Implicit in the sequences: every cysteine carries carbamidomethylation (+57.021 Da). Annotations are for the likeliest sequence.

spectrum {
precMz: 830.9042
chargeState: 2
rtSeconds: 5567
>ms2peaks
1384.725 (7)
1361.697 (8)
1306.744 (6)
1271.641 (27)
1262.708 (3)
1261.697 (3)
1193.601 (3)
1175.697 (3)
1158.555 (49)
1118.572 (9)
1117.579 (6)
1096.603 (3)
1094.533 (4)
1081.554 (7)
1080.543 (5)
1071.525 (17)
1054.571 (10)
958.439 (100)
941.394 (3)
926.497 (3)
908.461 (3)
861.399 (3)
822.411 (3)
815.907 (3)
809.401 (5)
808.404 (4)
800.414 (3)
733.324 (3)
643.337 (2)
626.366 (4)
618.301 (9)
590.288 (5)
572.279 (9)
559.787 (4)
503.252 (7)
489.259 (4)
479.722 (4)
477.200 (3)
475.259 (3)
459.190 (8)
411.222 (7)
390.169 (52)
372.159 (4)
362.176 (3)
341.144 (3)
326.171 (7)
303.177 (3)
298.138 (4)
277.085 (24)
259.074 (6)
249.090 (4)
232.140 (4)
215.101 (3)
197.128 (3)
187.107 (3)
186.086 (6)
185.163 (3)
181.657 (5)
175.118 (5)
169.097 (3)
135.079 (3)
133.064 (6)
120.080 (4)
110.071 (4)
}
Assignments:
175.118  y1+
232.140  y2+
249.090  a2+
259.074  b2-H2O+
277.085  b2+
303.177  y3+
326.171  b3-CH4SO+
341.144  int PQD
362.176  a3+
372.159  b3-H2O+
390.169  b3+
475.259  a4+
479.722  y8++
489.259  y4+
503.252  b4+
572.279  b5-H2O+
590.288  b5+
618.301  y5+
733.324  y6+
800.414  b7+
861.399  y7+
958.439  y8+
1071.525  y9+
1158.555  y10+
1271.641  y11+
1384.725  y12+
Leading candidate: M(ox)ELLSLPQDEWAGR
Confidence: 99%
Not ruled out: none
Chemical formula: C72H113N19O24S | Calculated monoisotopic mass: 1659.7927 Da | Error: +0.7 ppm | Taxon: Mycobacterium tuberculosis | Precursor neutral mass: 1659.794 Da

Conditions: Species sampled: Mycobacterium tuberculosis H37Rv. Protein digestion was performed with trypsin. Acquisition instrument: Orbitrap Eclipse.